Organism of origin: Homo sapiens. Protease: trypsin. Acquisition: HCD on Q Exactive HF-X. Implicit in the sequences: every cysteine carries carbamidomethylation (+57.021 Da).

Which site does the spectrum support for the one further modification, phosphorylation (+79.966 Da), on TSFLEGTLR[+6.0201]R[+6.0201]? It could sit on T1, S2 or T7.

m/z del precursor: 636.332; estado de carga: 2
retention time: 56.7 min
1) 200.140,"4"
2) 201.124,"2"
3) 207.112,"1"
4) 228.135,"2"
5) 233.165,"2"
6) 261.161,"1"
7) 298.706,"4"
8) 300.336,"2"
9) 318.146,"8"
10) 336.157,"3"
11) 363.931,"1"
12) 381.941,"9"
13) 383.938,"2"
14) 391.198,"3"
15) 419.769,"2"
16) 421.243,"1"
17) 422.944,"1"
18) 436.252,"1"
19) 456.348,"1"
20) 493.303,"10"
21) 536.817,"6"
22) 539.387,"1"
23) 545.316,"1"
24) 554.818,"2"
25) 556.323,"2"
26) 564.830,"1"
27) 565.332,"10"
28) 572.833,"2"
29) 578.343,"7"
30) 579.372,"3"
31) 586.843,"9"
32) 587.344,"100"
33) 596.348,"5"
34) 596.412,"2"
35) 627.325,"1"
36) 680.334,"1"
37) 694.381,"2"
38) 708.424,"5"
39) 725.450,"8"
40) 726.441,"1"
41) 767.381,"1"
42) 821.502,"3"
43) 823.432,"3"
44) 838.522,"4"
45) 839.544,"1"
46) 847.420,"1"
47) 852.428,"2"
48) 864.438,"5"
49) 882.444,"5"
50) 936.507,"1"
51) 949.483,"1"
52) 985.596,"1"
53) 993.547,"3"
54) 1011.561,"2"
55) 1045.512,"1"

ion(s): b3 at 336.157, y5 at 694.381 and y6 at 823.432 | fits: T7 | does not fit: S2. ion(s): b3 at 336.157, y5 at 694.381 and y6 at 823.432 | fits: T7 | does not fit: T1. The residue carrying it is T7: TSFLEGT[+79.9663]LR[+6.0201]R[+6.0201].

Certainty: high
Matched peaks: {"precursor-H3PO4++": 587.344, "y8-H3PO4++": 493.303, "b3-H2O": 318.146, "y6-H3PO4": 725.450, "y9-H3PO4++": 536.817, "y5-H3PO4++": 298.706, "y7-H3PO4": 838.522, "b3": 336.157, "b9-H3PO4": 993.547, "y6": 823.432, "y5-H3PO4": 596.412, "y7-H3PO4++": 419.769, "internal FL-CO": 233.165, "y5": 694.381, "y8-H3PO4": 985.596, "y3": 456.348, "y7": 936.507, "y4-H3PO4": 539.387, "internal FL": 261.161, "precursor-H2O++": 627.325}